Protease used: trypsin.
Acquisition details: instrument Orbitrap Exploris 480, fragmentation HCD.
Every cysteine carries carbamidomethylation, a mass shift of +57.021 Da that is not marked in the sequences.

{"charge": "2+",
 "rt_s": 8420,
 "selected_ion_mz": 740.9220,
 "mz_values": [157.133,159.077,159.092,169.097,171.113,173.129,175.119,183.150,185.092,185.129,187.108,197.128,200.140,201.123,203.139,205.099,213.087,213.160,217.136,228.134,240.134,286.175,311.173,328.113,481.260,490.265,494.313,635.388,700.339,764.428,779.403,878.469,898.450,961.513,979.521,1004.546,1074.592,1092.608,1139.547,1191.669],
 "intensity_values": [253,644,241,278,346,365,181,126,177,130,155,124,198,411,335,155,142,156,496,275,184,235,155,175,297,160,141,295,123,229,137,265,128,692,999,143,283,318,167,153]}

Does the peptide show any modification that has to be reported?
Negative.

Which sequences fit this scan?
TVLAHLENTIVSAL [highly likely, 90%]; TVLAHLENTIVSAI [less likely, 5%]
The I/L forms fit the peaks equally well.

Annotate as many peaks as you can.
159.08 = int SA, 169.10 = int VS-H2O, 173.13 = a2, 185.13 = y2-H2O, 187.11 = int VS, 201.12 = b2, 203.14 = y2, 213.16 = int VL, 481.26 = b9-H2O 2+, 490.27 = b9 2+, 635.39 = b6, 764.43 = b7, 878.47 = b8, 961.51 = b9-H2O, 979.52 = b9, 1074.59 = b10-H2O, 1092.61 = b10, 1191.67 = b11

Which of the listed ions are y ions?
y2.